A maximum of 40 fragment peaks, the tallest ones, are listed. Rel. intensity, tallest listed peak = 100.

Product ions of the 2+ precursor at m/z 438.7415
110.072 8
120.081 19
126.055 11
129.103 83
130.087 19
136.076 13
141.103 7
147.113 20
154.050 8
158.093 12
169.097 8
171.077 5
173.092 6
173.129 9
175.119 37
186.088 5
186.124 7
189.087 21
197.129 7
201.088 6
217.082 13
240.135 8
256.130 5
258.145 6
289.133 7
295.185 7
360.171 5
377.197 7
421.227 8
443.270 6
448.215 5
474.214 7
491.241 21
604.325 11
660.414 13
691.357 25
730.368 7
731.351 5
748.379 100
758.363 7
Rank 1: KGSINAMR [very high]
PTMs: none; Formula: C35H65N13O11S; Share of listed intensity explained: 49%; Species: Mus musculus; Neutral mass: 875.468 Da; Order not fixed by the main ion series: A6-M7
Annotated peaks:
110.072 8 n/a
120.081 19 n/a
126.055 11 n/a
129.103 83 n/a
130.087 19 n/a
136.076 13 n/a
141.103 7 n/a
147.113 20 n/a
154.050 8 n/a
158.093 12 y1-NH3
169.097 8 b2-NH3
171.077 5 n/a
173.092 6 n/a
173.129 9 n/a
175.119 37 y1
186.088 5 int. NA
186.124 7 b2
189.087 21 n/a
197.129 7 n/a
201.088 6 n/a
217.082 13 n/a
240.135 8 int. GSI-H2O
256.130 5 b3-NH3
258.145 6 int. GSI
289.133 7 y2-NH3
295.185 7 n/a
360.171 5 y3-NH3
377.197 7 y3
421.227 8 n/a
443.270 6 n/a
448.215 5 n/a
474.214 7 y4-NH3
491.241 21 y4
604.325 11 y5
660.414 13 n/a
691.357 25 y6
730.368 7 y7-H2O
731.351 5 y7-NH3
748.379 100 y7
758.363 7 n/a

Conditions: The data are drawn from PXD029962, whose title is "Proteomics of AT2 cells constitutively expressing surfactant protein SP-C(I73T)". In terms of species, the sample is from Mus musculus. Experimental condition: strain: C57BL/6J; material: isolated lung alveolar type 2 cells; genotype: Sftpc I73T knock-in with Emc3 deletion in AT2 cells (I73T/CreERT;Emc3 flox/flox). The digestion used trypsin. Fragment spectra were generated by HCD and measured on Q Exactive HF.